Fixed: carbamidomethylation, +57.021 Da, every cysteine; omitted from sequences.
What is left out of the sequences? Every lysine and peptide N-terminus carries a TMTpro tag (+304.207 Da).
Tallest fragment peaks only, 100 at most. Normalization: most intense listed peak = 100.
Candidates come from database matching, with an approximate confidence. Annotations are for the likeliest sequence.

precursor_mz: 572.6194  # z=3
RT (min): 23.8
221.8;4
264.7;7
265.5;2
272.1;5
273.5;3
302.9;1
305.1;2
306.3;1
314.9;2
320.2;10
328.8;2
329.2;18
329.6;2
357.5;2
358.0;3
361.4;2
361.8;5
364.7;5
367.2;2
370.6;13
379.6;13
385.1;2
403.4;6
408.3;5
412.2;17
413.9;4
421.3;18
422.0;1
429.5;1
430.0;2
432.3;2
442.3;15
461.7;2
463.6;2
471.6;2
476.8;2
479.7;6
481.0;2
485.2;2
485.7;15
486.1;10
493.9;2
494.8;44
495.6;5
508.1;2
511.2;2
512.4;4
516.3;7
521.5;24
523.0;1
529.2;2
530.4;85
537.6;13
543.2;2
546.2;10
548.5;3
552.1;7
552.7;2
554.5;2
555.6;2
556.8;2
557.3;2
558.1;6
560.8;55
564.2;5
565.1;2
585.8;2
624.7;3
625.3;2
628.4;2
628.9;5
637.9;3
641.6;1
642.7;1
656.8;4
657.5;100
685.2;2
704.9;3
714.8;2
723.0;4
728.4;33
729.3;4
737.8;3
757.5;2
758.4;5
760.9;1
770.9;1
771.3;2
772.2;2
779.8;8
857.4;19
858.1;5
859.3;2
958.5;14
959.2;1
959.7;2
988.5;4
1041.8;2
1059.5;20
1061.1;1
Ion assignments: y2 +PR = 272.1, y3 +C = 432.3, y6 +APQ = 728.4, y6²⁺ = 364.7, y7 +E = 857.4, y8 +T = 958.5, y8²⁺ = 479.7, y11²⁺ +SQT = 637.9, b1 +H = 442.3, b4 +SQT = 758.4, b4²⁺ = 379.6, b6 +TE = 988.5, b6²⁺ = 494.8, b10²⁺ = 723.0, b6-H2O²⁺ = 485.7, b3²⁺ or y5²⁺ = 329.2, b7-H2O²⁺ or y9-H2O²⁺ = 521.5, y9²⁺ or b7²⁺ = 530.4, y5 or b3 = 657.5, y9 or b7 = 1059.5, y6 M+1 = 729.3
Ranked matches:
1. HSQTTEAPQCPR (0.99)
Mods: only the fixed ones
Molecular formula: C64[13C]7H115N21[15N]2O24S
Monoisotopic mass: 1714.8382 Da
Precursor mass error: -1.0 ppm
Backbone bonds with an ion: 6 of 11
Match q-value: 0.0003
Organism: Mus musculus
Neutral mass: 1714.836 Da
Stretches of unproven order: S2-T4, A7-Q9, P11-R12

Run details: The sample derives from Mus musculus. Sample conditions: material: retina; mixed conditions: nine mouse strains at 4, 12 and 18 months, both sexes, plus pooled carrier channel. Protein cleavage by trypsin. Instrument: Orbitrap Eclipse, CID. Fragment masses are of low resolution, good to about 0.5 m/z.